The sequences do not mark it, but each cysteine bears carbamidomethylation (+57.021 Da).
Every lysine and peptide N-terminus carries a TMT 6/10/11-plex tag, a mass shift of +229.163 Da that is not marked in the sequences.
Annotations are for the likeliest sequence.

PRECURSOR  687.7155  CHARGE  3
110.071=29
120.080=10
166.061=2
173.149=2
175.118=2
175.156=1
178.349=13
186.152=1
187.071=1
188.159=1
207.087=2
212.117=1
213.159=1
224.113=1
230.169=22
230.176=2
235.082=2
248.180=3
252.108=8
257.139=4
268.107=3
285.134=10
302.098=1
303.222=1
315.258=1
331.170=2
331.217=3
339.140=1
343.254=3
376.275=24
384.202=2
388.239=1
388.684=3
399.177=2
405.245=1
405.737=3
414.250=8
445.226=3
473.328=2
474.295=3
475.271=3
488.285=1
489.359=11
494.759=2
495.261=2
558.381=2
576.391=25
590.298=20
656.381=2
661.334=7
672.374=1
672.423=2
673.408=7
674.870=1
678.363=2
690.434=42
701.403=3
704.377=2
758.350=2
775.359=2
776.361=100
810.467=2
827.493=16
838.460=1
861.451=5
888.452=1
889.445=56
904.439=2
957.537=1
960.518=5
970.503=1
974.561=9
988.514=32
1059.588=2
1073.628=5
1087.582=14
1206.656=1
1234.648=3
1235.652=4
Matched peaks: y1 376.275 | y2 489.359 | y3 576.391 | y4 690.434 | y5 827.493 | y5^2 414.250 | y6 974.561 | y7 1073.628 | b1 331.217 | b2 388.239 | b3 475.271 | b4 590.298 | b5 661.334 | b6 776.361 | b7 889.445 | b8 988.514 | b9 1087.582 | b10 1234.648 | y3-18 558.381 | y4-18 672.423 | y4-17 673.408 | y5-17 810.467 | y5-18^2 405.245 | y5-17^2 405.737 | y6-17 957.537 | b6-18 758.350 | b8-18 970.503 | a1 303.222 | a7 861.451 | a8 960.518 | a9 1059.588 | a10 1206.656 | int. DA 187.071 | int. LV 213.159 | int. HN-28 224.113 | int. HN 252.108 | int. FH-28 257.139 | int. FH 285.134 | int. DAD 302.098 | int. HNS 339.140 | int. VFH 384.202 | int. FHN 399.177 | imm. H 110.071 | imm. F 120.080 | cleaved tag 230.169 | b10 13C 1235.652
Suggested sequence: TGSDADLVVFHNSLK 99%
Modified residues: only the fixed ones
Share of listed intensity explained: 88%
From protein: 2'-5'-oligoadenylate synthase 2 (OAS2, P29728)
Location: 405-419
Species: Homo sapiens
Stretches of unproven order: none

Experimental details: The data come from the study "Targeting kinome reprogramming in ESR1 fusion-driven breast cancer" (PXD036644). Species listed for the study: Homo sapiens and Mus musculus. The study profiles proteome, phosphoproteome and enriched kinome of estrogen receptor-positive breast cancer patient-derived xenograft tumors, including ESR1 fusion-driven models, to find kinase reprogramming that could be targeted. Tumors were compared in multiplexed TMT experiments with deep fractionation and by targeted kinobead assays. Conditions of this sample: material: patient-derived xenograft tumor; clinical group: ER-positive breast cancer; fraction: 04. Proteins were proteolysed with trypsin. Fragmentation was carried out by HCD, with LTQ Orbitrap as the instrument.